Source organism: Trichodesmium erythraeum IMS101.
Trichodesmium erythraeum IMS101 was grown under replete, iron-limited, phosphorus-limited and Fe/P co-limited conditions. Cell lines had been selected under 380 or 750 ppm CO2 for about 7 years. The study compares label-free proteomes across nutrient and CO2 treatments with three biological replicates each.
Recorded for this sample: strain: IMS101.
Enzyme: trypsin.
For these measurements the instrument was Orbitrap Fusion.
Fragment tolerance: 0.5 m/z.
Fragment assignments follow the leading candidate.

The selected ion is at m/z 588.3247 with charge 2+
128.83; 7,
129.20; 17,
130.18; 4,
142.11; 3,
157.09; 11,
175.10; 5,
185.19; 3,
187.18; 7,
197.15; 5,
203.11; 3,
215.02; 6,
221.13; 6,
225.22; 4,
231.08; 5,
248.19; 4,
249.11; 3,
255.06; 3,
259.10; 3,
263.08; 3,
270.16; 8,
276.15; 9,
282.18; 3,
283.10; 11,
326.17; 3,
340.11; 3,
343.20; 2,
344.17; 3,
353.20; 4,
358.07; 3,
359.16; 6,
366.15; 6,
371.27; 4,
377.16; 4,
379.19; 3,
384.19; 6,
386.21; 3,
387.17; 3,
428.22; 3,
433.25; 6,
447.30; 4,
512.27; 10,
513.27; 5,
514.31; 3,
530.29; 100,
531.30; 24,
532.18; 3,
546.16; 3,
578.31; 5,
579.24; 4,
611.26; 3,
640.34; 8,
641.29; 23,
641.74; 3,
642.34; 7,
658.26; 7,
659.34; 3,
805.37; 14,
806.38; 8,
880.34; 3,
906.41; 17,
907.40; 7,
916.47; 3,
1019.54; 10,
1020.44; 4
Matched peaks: 248.19 [y2], 433.25 [y4], 530.29 [y5], 658.26 [y6], 805.37 [y7], 906.41 [y8], 1019.54 [y9], 157.09 [b2], 270.16 [b3], 371.27 [b4], 231.08 [y2-17], 359.16 [y3-17], 512.27 [y5-18], 640.34 [y6-18], 641.29 [y6-17], 353.20 [b4-18], 343.20 [a4], 129.20 [a2 or y1-18], 531.30 [y5 M+1], 659.34 [y6 M+1], 806.38 [y7 M+1], 907.40 [y8 M+1], 1020.44 [y9 M+1]
Ranked matches: {"GVLTFQPGQTK": "99%"}
Molecular formula: C53H86N14O16 | Intensity explained: 64% | Backbone bonds with an ion: 7 of 10 | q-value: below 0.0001